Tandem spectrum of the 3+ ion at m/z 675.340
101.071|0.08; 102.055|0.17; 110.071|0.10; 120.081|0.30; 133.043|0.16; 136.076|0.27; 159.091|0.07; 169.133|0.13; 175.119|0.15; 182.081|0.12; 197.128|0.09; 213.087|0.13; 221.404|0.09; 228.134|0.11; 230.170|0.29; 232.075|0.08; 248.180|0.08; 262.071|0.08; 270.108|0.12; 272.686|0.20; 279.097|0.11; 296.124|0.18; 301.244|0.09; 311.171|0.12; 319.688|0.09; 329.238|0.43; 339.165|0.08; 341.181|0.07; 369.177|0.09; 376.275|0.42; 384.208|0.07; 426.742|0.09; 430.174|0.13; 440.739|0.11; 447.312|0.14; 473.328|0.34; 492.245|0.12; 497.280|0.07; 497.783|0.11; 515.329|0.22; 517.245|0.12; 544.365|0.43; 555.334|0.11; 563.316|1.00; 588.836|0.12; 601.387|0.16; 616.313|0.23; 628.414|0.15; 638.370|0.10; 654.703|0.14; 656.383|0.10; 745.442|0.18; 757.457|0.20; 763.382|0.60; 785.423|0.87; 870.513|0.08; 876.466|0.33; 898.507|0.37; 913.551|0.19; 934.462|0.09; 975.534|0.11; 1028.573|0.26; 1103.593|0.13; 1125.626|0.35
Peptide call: (tmt)-GDDVFIVQPTC(cam)APVNY 0.99
Mods: a TMT 6/10/11-plex tag on the N-terminus and carbamidomethylation on C11
Theoretical neutral mass: 2022.9924 Da
Bond coverage: 9 of 15
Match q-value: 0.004
Protein: Ribose-phosphate pyrophosphokinase (prs, A0A6P1ZM53)
Protein positions: 51-66
Taxon: Oceanidesulfovibrio marinus
Peptide ends: one end was not made by the enzyme
Order not fixed by the main ion series: G1-D3, P9-A12, P13-V14
Peak labels: 182.081 (y1) | 296.124 (y2) | 492.245 (y4) | 517.245 (b3) | 616.313 (b4) | 763.382 (b5) | 876.466 (b6) | 975.534 (b7) | 1103.593 (b8) | 279.097 (y2-NH3) | 384.208 (b2-H2O) | 311.171 (internal PVN) | 430.174 (internal PTC(cam)A) | 101.071 (imm. Q) | 120.081 (imm. F) | 133.043 (imm. C(cam)) | 136.076 (imm. Y) | 230.170 (tag ion)

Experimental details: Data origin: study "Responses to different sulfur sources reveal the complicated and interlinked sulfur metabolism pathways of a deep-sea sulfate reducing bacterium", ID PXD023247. The origin of the sample is Oceanidesulfovibrio marinus. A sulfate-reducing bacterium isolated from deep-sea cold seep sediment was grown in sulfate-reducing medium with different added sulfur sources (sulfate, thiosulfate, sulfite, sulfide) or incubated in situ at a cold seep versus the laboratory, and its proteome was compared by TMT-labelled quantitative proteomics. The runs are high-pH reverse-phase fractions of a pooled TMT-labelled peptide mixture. Conditions of this sample: run type: fraction series; strain: CS1; material: cells. Protease for the digest: trypsin. Setup: Q Exactive Plus, HCD.